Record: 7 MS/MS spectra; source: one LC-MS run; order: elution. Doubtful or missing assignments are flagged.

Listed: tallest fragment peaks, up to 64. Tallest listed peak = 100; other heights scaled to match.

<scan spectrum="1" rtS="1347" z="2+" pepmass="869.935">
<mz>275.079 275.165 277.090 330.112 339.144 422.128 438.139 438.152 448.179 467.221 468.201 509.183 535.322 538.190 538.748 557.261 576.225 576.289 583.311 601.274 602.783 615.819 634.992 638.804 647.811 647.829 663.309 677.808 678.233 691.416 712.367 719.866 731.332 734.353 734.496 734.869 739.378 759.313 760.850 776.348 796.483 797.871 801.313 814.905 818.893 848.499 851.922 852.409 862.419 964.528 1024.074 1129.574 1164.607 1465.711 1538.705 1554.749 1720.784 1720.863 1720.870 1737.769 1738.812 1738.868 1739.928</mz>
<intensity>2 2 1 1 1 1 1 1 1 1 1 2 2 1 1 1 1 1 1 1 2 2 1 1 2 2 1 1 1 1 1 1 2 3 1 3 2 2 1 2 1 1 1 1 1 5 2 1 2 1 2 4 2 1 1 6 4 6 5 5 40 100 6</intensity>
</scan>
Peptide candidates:
  LASSSENSN(deam)GKQFIQK, 0.85
Share of listed intensity explained: 49% | Backbone bonds with an ion: 7 of 15
Explained peaks:
- y4, 535.322
- b11^2, 538.748
- b6-H2O, 557.261
- b12^2, 602.783
- y11-NH3^2, 638.804
- y13^2, 734.353
- b8-NH3, 759.313
- b8, 776.348
- y7, 848.499
- y10, 1164.607
- y14, 1554.749
- p, 1738.868

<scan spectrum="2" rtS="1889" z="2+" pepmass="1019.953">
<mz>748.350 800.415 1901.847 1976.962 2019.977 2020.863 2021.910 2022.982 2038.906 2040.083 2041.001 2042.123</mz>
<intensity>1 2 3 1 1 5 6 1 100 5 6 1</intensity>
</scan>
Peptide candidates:
  HSYNVFNDFN(deam)HTSQATR, 0.25
  HSYNVFN(deam)DFNHTSQATR, 0.20
  HSYNVFNDFNHTSQ(deam)ATR, 0.05
The peaks do not settle the modification site.
Explained peaks, taking the likeliest candidate:
- b6, 748.350
- y7, 800.415
- y16, 1901.847
- p, 2038.906

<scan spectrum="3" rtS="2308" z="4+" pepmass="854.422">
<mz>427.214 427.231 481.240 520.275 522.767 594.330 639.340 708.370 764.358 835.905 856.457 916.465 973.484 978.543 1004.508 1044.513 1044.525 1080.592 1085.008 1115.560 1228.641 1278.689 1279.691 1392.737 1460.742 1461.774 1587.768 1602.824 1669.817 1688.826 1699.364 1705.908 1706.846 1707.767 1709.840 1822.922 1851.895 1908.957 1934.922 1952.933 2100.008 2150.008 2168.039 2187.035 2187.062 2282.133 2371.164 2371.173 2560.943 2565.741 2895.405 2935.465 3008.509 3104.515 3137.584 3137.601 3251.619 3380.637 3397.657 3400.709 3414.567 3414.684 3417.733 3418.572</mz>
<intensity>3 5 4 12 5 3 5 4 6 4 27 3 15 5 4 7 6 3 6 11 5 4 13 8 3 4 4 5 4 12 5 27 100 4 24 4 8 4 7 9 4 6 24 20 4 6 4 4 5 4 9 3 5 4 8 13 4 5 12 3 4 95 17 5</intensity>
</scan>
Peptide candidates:
  YDKIEN(deam)GVNTRPQATYTFSLAAGNAHIGNYK, 0.90
Share of listed intensity explained: 44% | Backbone bonds with an ion: 16 of 30 | Source protein: DUF4270 family protein (D1632_15710, A0A3M7L9W1) | Residues: 290-320
Explained peaks:
- y4, 481.240
- b4, 520.275
- y10^2, 522.767
- y5, 594.330
- b6, 764.358
- b15-H2O^2, 835.905
- y8, 916.465
- y9, 973.484
- y10, 1044.525
- b19-H2O^2, 1085.008
- y11, 1115.560
- y12, 1228.641
- b14, 1587.768
- b15, 1688.826
- y16-NH3, 1709.840
- b16, 1851.895
- b17-H2O, 1934.922
- b17, 1952.933
- b18, 2100.008
- b19, 2187.035
- b20-H2O, 2282.133
- b21, 2371.164
- y27, 2895.405
- y28, 3008.509
- y30, 3251.619
- p, 3414.684

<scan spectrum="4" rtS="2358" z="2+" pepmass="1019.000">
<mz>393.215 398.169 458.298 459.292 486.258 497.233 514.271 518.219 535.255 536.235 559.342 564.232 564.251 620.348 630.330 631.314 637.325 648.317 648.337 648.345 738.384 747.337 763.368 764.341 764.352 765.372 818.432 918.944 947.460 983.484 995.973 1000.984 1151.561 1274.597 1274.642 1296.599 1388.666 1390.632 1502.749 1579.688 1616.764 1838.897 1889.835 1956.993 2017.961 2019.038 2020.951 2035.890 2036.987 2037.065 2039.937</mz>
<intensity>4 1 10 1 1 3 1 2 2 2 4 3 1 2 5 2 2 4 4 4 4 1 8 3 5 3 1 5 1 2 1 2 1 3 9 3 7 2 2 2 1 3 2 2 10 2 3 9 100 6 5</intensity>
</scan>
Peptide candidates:
  TVGYNIDPQ(deam)TEQMTPITK, 0.65
  TVGYNIDPQTEQ(deam)MTPITK, 0.20
The peaks do not settle the modification site.
Source protein: Uncharacterized protein (D1632_10705, A0A3M7LBD7) | Residues: 33-50
Explained peaks, taking the likeliest candidate:
- y4, 458.298
- b5-NH3, 518.219
- b5, 535.255
- y5, 559.342
- b6-H2O, 630.330
- b6-NH3, 631.314
- b6, 648.337
- b7, 763.368
- y7, 818.432
- y16^2, 918.944
- y11, 1274.642
- y13, 1502.749
- b14, 1579.688
- y14, 1616.764
- p, 2036.987

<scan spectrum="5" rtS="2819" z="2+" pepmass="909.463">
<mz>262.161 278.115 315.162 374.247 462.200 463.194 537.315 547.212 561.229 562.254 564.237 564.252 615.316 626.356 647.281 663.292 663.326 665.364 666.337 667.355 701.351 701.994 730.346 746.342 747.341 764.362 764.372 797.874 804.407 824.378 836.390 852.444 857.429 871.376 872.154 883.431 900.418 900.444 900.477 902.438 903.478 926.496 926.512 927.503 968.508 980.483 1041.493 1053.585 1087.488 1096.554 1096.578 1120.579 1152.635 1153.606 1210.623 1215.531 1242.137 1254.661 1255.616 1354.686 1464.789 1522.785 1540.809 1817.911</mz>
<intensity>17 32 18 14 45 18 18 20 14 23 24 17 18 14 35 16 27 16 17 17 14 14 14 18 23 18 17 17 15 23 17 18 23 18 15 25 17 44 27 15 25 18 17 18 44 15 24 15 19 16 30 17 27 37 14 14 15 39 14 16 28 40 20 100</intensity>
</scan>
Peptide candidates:
  NYGQTTVQFIQ(deam)YINK, 0.65
  NYGQTTVQFIQYIN(deam)K, 0.15
  NYGQTTVQ(deam)FIQYINK, 0.05
The peaks do not settle the modification site.
Source protein: Uncharacterized protein (D1631_08865, A0A3M7TH98) | Residues: 108-122
Explained peaks, taking the likeliest candidate:
- b2, 278.115
- y3, 374.247
- b4, 463.194
- b5-NH3, 547.212
- b5, 564.237
- b6-H2O, 647.281
- y5, 666.337
- b7-H2O, 746.342
- b7-NH3, 747.341
- b7, 764.362
- y14^2, 852.444
- p-H2O^2, 900.444
- y7, 926.496
- y7 isotope, 927.503
- y9, 1153.606
- y10, 1254.661
- y13-H2O, 1522.785
- y13, 1540.809
- p, 1817.911

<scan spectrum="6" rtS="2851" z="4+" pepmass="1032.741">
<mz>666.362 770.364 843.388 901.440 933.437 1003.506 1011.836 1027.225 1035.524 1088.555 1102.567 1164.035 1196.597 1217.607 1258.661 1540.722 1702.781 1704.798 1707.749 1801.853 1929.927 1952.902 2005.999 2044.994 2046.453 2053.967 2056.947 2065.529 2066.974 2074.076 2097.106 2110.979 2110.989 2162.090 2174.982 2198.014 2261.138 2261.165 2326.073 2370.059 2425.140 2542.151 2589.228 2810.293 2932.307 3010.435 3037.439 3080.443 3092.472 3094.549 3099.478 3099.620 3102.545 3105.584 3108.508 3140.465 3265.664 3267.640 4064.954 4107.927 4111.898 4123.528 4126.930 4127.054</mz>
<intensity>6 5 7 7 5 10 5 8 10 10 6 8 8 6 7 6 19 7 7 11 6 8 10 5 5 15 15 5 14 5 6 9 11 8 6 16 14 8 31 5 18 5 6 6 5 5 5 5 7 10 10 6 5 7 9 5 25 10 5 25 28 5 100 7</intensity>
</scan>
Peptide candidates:
  EGVIRPVGMEQN(deam)NNYVQSGTGYYSYYFPTHDIGITR isolated at M+1, 0.50
Explained peaks:
- b14^2, 770.364
- b15-NH3^2, 843.388
- b16^2, 901.440
- b11, 1196.597
- b15, 1702.781
- b16, 1801.853
- b17, 1929.927
- y16, 1952.902
- y17, 2053.967
- b19-NH3, 2056.947
- y18, 2110.989
- b20, 2174.982
- y19, 2198.014
- y20, 2326.073
- y21, 2425.140
- p, 4126.930

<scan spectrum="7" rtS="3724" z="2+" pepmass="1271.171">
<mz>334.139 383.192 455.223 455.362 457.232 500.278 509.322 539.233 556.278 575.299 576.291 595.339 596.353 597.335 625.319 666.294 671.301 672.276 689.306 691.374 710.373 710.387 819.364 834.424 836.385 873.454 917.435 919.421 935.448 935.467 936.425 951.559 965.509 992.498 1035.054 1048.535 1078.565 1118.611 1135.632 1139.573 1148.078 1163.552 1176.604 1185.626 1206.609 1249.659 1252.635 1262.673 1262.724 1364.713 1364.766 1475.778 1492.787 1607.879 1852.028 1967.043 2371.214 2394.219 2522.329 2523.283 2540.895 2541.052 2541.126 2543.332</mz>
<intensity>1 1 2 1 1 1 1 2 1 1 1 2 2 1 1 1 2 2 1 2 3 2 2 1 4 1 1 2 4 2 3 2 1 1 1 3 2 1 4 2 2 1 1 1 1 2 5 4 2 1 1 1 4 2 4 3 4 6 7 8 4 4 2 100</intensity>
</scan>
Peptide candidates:
  AVNTSTDFVIQLDNAIKN(deam)SYVVK isolated at M+1, 0.90
Share of listed intensity explained: 23% | Backbone bonds with an ion: 12 of 22
Explained peaks:
- b5-H2O, 455.223
- b6-H2O, 556.278
- y5, 595.339
- b7-H2O, 671.301
- b7-NH3, 672.276
- b7, 689.306
- y6, 710.373
- b8-NH3, 819.364
- b8, 836.385
- b9-H2O, 917.435
- b9, 935.448
- y8, 951.559
- b10, 1048.535
- y10-H2O, 1118.611
- b21-NH3^2, 1139.573
- b21^2, 1148.078
- b11, 1176.604
- y21^2, 1185.626
- y12, 1364.766
- y13-NH3, 1475.778
- y13, 1492.787
- y16, 1852.028
- y17, 1967.043
- b22, 2394.219

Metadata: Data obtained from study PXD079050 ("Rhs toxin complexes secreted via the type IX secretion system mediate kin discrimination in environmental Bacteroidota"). The sample originates from Chryseobacterium nematophagum. enzyme=trypsin. The spectra were recorded on timsTOF HT.